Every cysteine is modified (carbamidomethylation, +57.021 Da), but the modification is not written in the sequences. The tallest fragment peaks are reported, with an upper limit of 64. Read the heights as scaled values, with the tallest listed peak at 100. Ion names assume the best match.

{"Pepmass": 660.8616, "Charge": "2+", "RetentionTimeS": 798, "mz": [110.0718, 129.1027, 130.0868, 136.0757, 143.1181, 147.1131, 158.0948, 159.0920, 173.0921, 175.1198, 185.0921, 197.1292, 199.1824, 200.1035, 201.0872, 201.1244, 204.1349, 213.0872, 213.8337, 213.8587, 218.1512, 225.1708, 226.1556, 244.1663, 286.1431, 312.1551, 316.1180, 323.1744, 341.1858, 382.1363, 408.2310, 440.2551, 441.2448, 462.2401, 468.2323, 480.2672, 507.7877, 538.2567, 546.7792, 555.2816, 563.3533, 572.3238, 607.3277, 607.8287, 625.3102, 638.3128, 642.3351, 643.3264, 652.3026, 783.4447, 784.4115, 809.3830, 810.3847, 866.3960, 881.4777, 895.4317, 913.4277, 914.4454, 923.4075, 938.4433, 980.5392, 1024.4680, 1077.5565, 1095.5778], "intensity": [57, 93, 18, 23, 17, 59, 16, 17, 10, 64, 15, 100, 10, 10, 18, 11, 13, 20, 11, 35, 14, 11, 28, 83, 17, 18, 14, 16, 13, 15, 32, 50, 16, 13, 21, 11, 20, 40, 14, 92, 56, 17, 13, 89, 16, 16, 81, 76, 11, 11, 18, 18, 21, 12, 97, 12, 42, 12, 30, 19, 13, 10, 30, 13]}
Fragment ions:
y1 147.1131
y2 244.1663
y8 784.4115
y9 881.4777
y9^2 441.2448
y10 980.5392
y11 1095.5778
b2 226.1556
b3 341.1858
b4 440.2551
b11 1077.5565
y1-H2O 129.1027
y1-NH3 130.0868
b3-H2O 323.1744
int(PDV) 312.1551
Best match: KPDVPPDGSLAPK
Confidence in the match: confident, 98%
Modified residues: none | Molecular formula: C59H97N15O19 | Calculated monoisotopic mass: 1319.7085 Da | Error: +0.1 ppm | Organism: Danio rerio | Observed mass: 1319.709 Da

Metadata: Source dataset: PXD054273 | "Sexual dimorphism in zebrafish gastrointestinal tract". The sample analysed here came from Danio rerio. Experimental condition: material: gastrointestinal tract. The proteins underwent trypsin digestion. Instrument: Q Exactive HF; fragmentation: HCD.